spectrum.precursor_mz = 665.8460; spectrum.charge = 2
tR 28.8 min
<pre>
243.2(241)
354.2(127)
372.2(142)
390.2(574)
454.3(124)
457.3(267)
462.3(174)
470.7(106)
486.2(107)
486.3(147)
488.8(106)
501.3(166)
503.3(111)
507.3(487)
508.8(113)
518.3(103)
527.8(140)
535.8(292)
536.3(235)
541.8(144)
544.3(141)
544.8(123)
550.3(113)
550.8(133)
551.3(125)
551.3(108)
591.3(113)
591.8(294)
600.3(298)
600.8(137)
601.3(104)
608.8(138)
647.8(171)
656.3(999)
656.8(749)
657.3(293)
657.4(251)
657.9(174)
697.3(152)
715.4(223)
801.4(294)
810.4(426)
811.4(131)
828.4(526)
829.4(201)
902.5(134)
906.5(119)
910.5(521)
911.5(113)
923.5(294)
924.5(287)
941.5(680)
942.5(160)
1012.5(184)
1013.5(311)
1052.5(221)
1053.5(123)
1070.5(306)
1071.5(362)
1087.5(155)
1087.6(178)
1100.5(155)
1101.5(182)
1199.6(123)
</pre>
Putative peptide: ENQNKTLIEEL
Estimated confidence: very high
Modifications: none
Monoisotopic mass: 1329.6776 Da
Cleavages seen: 7 of 10
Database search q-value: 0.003
Stretches of unproven order: E1-N2, Q3-N4, K5-T6
Assigned peaks: 243.2 -> y2-18; 354.2 -> b3-18; 372.2 -> b3 or y3-18; 390.2 -> y3; 486.3 -> b4; 503.3 -> y4; 544.3 -> y9^2+; 656.8 -> parent-18^2+; 697.3 -> b6-18; 715.4 -> b6; 810.4 -> b7-18; 828.4 -> b7; 829.4 -> b7 isotope; 923.5 -> b8-18; 941.5 -> b8; 1052.5 -> b9-18; 1070.5 -> b9; 1087.6 -> y9; 1199.6 -> b10

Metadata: The biological source of the sample is Homo sapiens. Proteogenomic atlas of the healthy human neural retina, combining long-read RNA sequencing, whole-genome sequencing and shotgun proteomics to find novel transcript and protein isoforms. Neural retina from three donors without visual impairment was digested with several proteases to maximise coverage and searched against a custom database of predicted novel open reading frames. Retina homogenised, reduced/alkylated, in-solution digestion with trypsin, chymotrypsin or LysC+AspN; Evosep One C18 (30 samples/day), timsTOF Pro 2, positive mode dda-PASEF. Proteins were digested with chymotrypsin. The experiment used timsTOF Pro 2 as its mass spectrometer. Low-resolution MS/MS; allow 0.5 m/z on fragment masses.